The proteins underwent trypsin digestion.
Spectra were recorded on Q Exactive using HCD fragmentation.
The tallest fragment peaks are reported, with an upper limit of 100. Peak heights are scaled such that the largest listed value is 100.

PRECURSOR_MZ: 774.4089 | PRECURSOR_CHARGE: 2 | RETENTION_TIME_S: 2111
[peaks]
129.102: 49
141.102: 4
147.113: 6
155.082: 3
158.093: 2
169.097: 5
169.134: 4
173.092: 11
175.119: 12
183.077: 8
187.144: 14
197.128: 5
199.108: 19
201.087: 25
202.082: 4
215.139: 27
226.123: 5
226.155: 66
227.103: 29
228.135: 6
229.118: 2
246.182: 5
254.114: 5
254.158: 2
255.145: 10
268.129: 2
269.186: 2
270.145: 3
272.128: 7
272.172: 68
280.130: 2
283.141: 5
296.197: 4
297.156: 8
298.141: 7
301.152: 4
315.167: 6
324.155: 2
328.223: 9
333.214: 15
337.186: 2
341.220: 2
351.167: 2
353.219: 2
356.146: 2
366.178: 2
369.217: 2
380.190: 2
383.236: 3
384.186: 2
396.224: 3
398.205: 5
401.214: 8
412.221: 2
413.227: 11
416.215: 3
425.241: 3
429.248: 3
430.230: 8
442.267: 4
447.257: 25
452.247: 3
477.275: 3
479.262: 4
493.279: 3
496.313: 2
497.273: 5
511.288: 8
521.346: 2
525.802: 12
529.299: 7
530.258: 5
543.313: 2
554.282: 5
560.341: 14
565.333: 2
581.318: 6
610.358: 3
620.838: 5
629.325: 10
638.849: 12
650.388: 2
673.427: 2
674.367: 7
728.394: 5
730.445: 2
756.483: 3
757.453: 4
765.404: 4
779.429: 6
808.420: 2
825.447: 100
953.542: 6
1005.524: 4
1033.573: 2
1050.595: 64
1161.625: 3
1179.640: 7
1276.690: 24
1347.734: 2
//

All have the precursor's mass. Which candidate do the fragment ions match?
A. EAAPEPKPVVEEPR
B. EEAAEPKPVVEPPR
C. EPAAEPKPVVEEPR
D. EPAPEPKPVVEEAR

A

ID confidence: 0.99
Marked peaks: internal-AP-CO (141.102), y1-NH3 (158.093), internal-AP (169.097), internal-PV-CO (169.134), a2 (173.092), y1 (175.119), b2-H2O (183.077), internal-PV (197.128), internal-PE-CO (199.108), b2 (201.087), internal-PK (226.155), internal-PE (227.103), internal-VE (229.118), b3-H2O (254.114), y2-NH3 (255.145), y2 (272.172), internal-APE-H2O (280.130), internal-PVV (296.197), internal-APE (298.141), internal-PEP (324.155), b4-H2O (351.167), internal-EEP (356.146), y3-NH3 (384.186), y3 (401.214), y7^2 (413.227), internal-PVVE (425.241), y8^2 (477.275), internal-PKPVV (521.346), y9^2 (525.802), y4 (530.258), internal-PVVEE (554.282), y10-H2O^2 (581.318), y5 (629.325), y11^2 (638.849), internal-PKPVVE (650.388), y12^2 (674.367), y6 (728.394), prec-H2O^2 (765.404), y7-NH3 (808.420), y7 (825.447), y8 (953.542), y9-NH3 (1033.573), y9 (1050.595), y10-H2O (1161.625), y10 (1179.640), y11 (1276.690), y12 (1347.734)